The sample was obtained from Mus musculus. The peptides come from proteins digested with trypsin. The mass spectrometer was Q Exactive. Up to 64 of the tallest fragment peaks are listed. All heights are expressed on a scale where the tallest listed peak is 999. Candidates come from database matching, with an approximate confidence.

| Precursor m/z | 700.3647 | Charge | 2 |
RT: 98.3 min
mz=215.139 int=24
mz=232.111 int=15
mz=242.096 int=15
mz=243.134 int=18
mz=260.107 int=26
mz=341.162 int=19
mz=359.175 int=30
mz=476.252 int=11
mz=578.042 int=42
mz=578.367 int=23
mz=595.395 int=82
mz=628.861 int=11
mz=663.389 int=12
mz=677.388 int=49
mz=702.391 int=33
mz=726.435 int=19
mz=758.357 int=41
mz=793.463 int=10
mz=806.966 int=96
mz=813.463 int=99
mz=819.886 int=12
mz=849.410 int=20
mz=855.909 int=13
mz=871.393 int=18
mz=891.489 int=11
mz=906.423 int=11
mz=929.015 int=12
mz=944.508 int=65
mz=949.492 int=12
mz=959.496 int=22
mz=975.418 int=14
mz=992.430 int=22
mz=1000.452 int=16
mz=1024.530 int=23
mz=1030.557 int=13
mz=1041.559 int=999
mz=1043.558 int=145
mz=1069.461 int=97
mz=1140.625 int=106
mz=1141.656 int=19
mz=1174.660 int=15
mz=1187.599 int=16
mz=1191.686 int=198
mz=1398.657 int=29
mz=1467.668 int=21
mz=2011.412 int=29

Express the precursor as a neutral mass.
The expression (m/z − 1.00728) × 2 evaluates to 1398.715 Da.

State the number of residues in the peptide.
12 residues.

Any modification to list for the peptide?
No, none.

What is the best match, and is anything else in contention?
- QMVPMSMPPILR [0.99]

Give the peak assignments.
y9 = 1041.559 | y10 = 1140.625 | y7 = 813.463 | y5 = 595.395 | y8 = 944.508 | b3 = 359.175 | b2 = 260.107 | y5-NH3 = 578.367 | y9-NH3 = 1024.530 | y6 = 726.435 | b3-H2O = 341.162 | a2 = 232.111 | b2-H2O = 242.096

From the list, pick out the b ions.
b2 and b3.

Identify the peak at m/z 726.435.
The peak at m/z 726.435 belongs to y6, i.e. the last 6 residues (MPPILR), charge 1+.

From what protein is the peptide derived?
Alpha-1-antitrypsin 1-1 (Serpina1a, P07758), residues 373 to 384.

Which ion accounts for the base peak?
m/z 1041.559 corresponds to y9, i.e. the last 9 residues (PMSMPPILR), charge 1+.